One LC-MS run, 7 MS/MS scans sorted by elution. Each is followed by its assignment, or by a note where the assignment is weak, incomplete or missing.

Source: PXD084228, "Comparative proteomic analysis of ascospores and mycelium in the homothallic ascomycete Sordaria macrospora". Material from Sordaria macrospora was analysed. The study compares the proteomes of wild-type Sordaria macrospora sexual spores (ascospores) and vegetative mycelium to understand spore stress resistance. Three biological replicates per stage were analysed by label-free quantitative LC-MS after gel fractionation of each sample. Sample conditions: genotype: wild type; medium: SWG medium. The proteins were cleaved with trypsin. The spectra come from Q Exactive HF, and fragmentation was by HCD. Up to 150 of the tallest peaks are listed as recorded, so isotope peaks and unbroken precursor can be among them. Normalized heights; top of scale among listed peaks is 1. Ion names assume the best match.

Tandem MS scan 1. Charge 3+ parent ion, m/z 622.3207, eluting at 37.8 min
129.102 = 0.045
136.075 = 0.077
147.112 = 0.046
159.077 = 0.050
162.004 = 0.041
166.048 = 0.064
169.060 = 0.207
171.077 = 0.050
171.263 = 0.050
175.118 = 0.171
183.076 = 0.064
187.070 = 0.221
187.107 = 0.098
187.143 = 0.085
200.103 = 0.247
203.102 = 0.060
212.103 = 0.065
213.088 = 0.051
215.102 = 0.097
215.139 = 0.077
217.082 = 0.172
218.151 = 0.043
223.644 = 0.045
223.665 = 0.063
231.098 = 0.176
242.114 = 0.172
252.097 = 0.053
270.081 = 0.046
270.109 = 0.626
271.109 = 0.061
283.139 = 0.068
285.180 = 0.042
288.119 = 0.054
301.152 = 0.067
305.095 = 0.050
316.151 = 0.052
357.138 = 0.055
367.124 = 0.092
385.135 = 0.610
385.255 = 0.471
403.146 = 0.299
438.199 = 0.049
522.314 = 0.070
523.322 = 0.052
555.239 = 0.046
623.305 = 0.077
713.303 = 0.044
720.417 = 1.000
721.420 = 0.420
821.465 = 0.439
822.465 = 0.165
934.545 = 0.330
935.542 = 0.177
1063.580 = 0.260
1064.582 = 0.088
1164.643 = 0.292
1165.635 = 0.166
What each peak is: y_1 +R = 175.118, y_3 +PI = 385.255, y_4 +H = 522.314, y_6 +PT = 720.417, y_7 +T = 821.465, y_8 +L = 934.545, y_9 +E = 1063.580, y_10 +T = 1164.643, b_2 +(+27.99)-SA = 187.070, b_3 +T = 288.119, b_4 +D = 403.146, b_2-H2O = 169.060, b_3-H2O = 270.109, b_4-H2O = 385.135, b_6-H2O = 555.239, a_2 = 159.077, int(DV-CO) = 187.107, int(LT-CO) = 187.143, int(AQ) = 200.103, int(TE-CO) = 203.102, int(TE-H2O) = 213.088, int(DV) = 215.102, int(LT) = 215.139, int(TD) = 217.082, int(TE) = 231.098, int(AQT-H2O) = 283.139, int(AQT) = 301.152, int(TDV) = 316.151, y_6 isotope = 721.420, y_7 isotope = 822.465, y_8 isotope = 935.542, y_9 isotope = 1064.582
Leading candidate: (+27.99)-SATDVAQTELTPTHPIR
Est. probability: 0.90
Next best: nothing close
Matched intensity: 82%
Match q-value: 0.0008
Taxon: Sordaria macrospora

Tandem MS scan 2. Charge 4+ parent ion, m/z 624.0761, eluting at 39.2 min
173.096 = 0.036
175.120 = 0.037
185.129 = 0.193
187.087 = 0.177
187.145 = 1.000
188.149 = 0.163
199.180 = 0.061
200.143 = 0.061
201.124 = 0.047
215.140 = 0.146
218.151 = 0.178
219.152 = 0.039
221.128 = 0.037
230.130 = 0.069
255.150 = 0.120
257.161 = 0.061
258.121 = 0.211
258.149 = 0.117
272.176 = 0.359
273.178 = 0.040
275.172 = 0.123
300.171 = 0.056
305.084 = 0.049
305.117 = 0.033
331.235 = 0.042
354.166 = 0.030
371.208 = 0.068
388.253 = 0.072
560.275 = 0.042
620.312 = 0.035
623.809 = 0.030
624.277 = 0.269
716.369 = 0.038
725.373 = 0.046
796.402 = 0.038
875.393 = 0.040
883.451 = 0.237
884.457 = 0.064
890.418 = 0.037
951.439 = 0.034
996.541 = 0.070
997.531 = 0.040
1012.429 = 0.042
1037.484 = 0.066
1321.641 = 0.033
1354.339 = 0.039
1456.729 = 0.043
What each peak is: y_2 +QK = 275.172, y_3 +L = 388.253, y_6 +SSY = 725.373, y_8 +SA = 883.451, y_9 +L = 996.541, y_13 = 1456.729, b_2 +IA = 185.129, b_3 +W = 371.208, y_2-H2O = 257.161, y_2-NH3 = 258.149, y_8 isotope = 884.457
Leading candidate: IAWILETHAHADHLSASSYLQK picked at isotope +2
Est. probability: 0.90
Next best: nothing close
Matched intensity: 22%
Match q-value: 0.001
Taxon: Sordaria macrospora

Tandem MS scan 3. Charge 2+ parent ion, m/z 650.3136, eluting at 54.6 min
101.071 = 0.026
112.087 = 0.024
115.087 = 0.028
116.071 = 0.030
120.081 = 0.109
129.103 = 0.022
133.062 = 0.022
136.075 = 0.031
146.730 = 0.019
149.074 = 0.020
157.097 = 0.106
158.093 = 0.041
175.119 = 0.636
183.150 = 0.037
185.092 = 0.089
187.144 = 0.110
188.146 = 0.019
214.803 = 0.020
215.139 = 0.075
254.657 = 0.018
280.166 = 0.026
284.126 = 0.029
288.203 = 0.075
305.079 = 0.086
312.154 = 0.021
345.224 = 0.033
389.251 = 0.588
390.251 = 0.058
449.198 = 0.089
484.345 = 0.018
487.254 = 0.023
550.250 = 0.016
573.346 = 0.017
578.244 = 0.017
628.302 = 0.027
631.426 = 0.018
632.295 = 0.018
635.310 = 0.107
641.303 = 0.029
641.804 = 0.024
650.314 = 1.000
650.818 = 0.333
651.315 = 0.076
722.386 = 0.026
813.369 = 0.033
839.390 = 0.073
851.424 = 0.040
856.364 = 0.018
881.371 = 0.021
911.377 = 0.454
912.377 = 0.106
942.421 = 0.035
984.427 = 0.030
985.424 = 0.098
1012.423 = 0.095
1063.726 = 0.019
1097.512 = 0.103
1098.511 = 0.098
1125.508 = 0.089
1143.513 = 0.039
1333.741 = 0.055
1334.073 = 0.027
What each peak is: y_1 +R = 175.119, y_2 +L = 288.203, y_3 +T = 389.251, y_6 +FAD = 722.386, y_7 +E = 851.424, b_2 +SP = 185.092, b_4 +LE(+21.98) = 449.198, b_5 +E = 578.244, b_8 +FAD = 911.377, b_9 +T = 1012.423, b_10 +L = 1125.508, y_1-NH3 = 158.093, y_4-NH3 = 487.254, y_8-NH3 = 985.424, b_3-H2O = 280.166, a_2 = 157.097, a_5 = 550.250, a_9 = 984.427, a_10 = 1097.512, parent-H2O^2 = 641.303, parent^2 = 650.314, int(TL-CO) = 187.144, int(TL) = 215.139, R-NH3 immonium = 112.087, F immonium = 120.081, int(TL-CO) isotope = 188.146, y_3 isotope = 390.251, parent-H2O^2 isotope = 641.804, parent^2 isotope = 650.818, parent^2 2nd isotope = 651.315, b_8 isotope = 912.377, a_10 isotope = 1098.511
Leading candidate: SPLEEFADTLR with a sodium ion in place of a proton (+21.982 Da); the site is not settled
Est. probability: 0.90
Next best: nothing close
Taxon: Sordaria macrospora

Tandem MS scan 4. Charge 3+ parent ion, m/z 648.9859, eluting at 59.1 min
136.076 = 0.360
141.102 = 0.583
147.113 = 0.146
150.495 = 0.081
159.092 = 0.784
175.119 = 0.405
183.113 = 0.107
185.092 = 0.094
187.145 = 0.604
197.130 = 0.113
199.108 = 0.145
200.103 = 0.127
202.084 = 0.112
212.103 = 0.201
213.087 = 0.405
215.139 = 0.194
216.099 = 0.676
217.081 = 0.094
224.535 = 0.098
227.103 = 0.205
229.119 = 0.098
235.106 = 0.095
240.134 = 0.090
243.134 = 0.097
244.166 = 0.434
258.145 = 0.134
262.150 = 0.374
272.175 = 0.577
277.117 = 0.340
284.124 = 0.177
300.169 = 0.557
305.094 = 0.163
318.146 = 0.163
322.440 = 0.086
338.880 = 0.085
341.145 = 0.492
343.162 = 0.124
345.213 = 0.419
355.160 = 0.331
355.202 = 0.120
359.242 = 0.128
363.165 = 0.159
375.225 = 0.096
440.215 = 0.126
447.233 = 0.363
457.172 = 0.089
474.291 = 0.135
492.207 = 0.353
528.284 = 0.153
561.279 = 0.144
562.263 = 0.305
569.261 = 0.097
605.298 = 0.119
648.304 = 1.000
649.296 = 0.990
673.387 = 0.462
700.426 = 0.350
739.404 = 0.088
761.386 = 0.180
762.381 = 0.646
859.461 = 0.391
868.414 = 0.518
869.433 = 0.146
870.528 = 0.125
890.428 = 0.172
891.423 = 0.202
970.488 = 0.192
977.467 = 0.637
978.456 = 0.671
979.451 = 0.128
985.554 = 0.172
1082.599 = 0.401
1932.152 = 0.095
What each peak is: y_1 +R = 175.119, y_2 +S = 262.150, y_4 +AN = 447.233, y_5 +N(+0.98) = 562.263, y_7 +IS = 762.381, y_8 +E = 891.423, y_9 +S = 978.456, b_2 +IW = 300.169, b_4 +LD = 528.284, b_7 +PNE = 868.414, a_2 = 272.175, int(PNE) = 341.145, int(NEV) = 343.162, int(LDPN) = 440.215, W immonium = 159.092, y_9 isotope = 979.451
Leading candidate: IWLDPNEVSEISN(+0.98)ANSR
Est. probability: 0.90
Next best: IWLDPNEVSEISNAN(+0.98)SR, probability 0.05
Matched intensity: 32%
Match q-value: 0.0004
Taxon: Sordaria macrospora

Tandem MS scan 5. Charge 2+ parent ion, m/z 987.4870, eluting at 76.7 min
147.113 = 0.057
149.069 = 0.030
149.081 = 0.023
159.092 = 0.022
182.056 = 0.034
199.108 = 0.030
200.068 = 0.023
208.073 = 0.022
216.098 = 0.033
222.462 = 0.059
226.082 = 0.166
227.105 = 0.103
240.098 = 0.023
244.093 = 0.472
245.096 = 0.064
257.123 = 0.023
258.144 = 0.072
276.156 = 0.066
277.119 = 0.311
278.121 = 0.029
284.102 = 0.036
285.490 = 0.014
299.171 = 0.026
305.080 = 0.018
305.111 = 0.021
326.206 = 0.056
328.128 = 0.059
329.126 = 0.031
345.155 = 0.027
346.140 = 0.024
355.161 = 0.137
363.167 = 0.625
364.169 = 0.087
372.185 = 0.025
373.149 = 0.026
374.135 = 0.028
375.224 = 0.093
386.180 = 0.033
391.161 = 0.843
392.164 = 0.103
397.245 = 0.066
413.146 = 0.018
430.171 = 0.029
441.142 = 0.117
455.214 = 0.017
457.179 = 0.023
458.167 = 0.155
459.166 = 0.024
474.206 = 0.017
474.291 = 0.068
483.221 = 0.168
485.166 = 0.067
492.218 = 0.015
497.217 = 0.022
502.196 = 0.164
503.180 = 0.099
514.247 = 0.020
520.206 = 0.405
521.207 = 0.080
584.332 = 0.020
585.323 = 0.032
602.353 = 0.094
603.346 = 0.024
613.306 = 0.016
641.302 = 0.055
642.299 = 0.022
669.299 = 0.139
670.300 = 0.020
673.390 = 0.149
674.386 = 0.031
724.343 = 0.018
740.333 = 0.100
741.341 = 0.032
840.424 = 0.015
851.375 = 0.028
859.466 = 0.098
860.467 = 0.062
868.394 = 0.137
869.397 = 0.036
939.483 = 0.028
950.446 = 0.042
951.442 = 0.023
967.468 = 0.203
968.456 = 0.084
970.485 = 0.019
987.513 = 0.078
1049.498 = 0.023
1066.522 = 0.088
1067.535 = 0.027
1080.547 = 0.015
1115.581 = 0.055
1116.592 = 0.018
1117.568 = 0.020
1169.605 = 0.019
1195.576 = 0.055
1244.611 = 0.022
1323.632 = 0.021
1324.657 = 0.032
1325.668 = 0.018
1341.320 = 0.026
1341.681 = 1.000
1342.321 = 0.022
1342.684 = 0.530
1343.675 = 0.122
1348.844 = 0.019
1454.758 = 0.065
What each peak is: y_1 +K = 147.113, y_2 +E = 276.156, y_3 +V = 375.224, y_4 +V = 474.291, y_5 +Q = 602.353, y_6 +A = 673.390, y_7 +W = 859.466, y_9 +QQ = 1115.581, y_10 +E = 1244.611, y_11 +P = 1341.681, y_12 +I = 1454.758, b_2 +(+27.99)-TN = 244.093, b_3 +F = 391.161, b_4 +E = 520.206, y_2-H2O = 258.144, y_5-NH3 = 585.323, y_11-NH3 = 1324.657, b_2-H2O = 226.082, b_3-H2O = 373.149, b_3-NH3 = 374.135, b_4-H2O = 502.196, b_4-NH3 = 503.180, a_2 = 216.098, a_3 = 363.167, int(PE-CO) = 199.108, int(PE) = 227.105, int(QQ) = 257.123, int(FE) = 277.119, int(AQV) = 299.171, int(PEQ) = 355.161, int(QWA) = 386.180, int(PEQQ) = 483.221, int(PEQQW) = 669.299, int(PEQQWA) = 740.333, W immonium = 159.092, b_2 isotope = 245.096, int(FE) isotope = 278.121, a_3 isotope = 364.169, b_3 isotope = 392.164, b_4 isotope = 521.207, int(PEQQW) isotope = 670.300, int(PEQQWA) isotope = 741.341, y_7 isotope = 860.467, y_9 isotope = 1116.592, y_11-NH3 isotope = 1325.668, y_11 isotope = 1342.684
Leading candidate: (+27.99)-TNFEIPEQQWAQVVEK
Est. probability: 0.90
Next best: nothing close
Matched intensity: 74%
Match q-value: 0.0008
Taxon: Sordaria macrospora

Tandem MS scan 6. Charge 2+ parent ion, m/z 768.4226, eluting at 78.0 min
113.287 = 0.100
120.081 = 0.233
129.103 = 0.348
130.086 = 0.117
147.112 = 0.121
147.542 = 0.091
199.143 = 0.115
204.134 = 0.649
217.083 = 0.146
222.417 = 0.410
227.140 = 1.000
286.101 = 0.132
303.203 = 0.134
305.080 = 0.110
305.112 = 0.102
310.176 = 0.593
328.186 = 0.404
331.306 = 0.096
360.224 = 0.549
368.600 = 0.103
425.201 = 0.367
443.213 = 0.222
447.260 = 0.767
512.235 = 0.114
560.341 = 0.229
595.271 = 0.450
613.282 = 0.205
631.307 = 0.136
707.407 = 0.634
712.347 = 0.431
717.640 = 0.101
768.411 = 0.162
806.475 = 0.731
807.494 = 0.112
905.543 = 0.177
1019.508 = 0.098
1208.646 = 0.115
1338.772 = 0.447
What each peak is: y_1 +K = 147.112, y_2 +G = 204.134, y_3 +V = 303.203, y_4 +G = 360.224, y_5 +S = 447.260, y_6 +I = 560.341, y_7 +F = 707.407, y_8 +V = 806.475, y_9 +V = 905.543, y_12 +DST = 1208.646, b_2 +(+27.99)-VV = 227.140, b_3 +T = 328.186, b_4 +D = 443.213, y_1-H2O = 129.103, y_1-NH3 = 130.086, b_3-H2O = 310.176, b_4-H2O = 425.201, b_5-H2O = 512.235, b_6-H2O = 613.282, b_7-H2O = 712.347, a_2 = 199.143, int(TD) = 217.083, F immonium = 120.081
Leading candidate: (+27.99)-VVTDSTVVFISGVGK
Est. probability: 0.90
Next best: nothing close
Matched intensity: 76%
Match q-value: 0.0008
Taxon: Sordaria macrospora

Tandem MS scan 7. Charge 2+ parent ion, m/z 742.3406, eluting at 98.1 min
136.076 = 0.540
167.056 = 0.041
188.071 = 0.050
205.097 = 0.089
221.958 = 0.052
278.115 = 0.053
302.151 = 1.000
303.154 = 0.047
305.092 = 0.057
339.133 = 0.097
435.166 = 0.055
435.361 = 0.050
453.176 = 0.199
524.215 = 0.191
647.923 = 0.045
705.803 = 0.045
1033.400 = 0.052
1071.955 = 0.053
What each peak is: y_1 +W = 205.097, y_2 +P = 302.151, b_2 +(+27.99)-FY = 339.133, b_3 +N = 453.176, b_4 +A = 524.215, b_3-H2O = 435.166, int(YN) = 278.115, Y immonium = 136.076, y_2 isotope = 303.154
Leading candidate: (+27.99)-FYNATDLTEVPW
Est. probability: 0.40
Next best: none of these, probability 0.60